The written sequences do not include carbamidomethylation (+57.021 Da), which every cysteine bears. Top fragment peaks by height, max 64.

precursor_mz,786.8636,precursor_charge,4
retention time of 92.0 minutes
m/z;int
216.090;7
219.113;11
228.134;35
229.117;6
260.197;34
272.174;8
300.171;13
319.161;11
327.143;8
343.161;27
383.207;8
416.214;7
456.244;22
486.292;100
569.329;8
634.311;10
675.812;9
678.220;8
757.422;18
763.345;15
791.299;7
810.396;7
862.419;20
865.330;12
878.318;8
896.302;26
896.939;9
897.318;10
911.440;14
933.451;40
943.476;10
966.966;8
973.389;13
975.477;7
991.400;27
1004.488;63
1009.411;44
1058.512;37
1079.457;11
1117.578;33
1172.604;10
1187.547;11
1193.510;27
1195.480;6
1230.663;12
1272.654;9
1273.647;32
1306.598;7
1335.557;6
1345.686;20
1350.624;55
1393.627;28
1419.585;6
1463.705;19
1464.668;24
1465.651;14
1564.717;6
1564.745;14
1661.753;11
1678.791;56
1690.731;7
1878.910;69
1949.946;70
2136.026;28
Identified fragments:
m/z 260.197: y2
m/z 486.292: y4
m/z 757.422: y6
m/z 943.476: y8
m/z 1058.512: y9
m/z 1187.547: y10
m/z 1350.624: y11
m/z 675.812: y11++
m/z 1463.705: y12
m/z 1564.745: y13
m/z 1678.791: y14
m/z 1878.910: y16
m/z 1949.946: y17
m/z 975.477: y17++
m/z 2136.026: y18
m/z 219.113: b2
m/z 1009.411: b10
m/z 1195.480: b11
m/z 1661.753: y14-NH3
m/z 966.966: y17-NH3++
m/z 878.318: b9-H2O
m/z 991.400: b10-H2O
m/z 1335.557: b13-H2O
m/z 228.134: int. IN
m/z 229.117: int. DL
m/z 272.174: int. LW-CO
m/z 300.171: int. LW
m/z 416.214: int. SINT
Top candidate: FAN[Deamidated]GTSSDDLWASINTIYEDADRDPELK [90%]
Formula: C136H202N34O52
Calculated monoisotopic mass: 3143.4207 Da
Error: +1.4 ppm
Matched intensity: 55%
Backbone bonds with an ion: 14 of 27
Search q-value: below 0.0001
Precursor neutral mass: 3143.425 Da
Order not shown by the fragments: F1-A2, N3-L10, S13-I14, A21-D22, R23-D24, P25-E26, L27-K28

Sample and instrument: Sampled organism(s): Sordaria macrospora. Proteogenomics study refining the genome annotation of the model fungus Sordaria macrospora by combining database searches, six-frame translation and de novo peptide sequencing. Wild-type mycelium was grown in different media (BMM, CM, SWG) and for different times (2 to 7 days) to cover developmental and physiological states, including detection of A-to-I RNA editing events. Sample details: strain: R19027 (wild type); genotype: wild type; genome: PRJNA391581; material: mycelium; time: 7 days; medium: BMM liquid medium; method: trypsin digestion, pH 8. Peptides were generated by digestion with trypsin.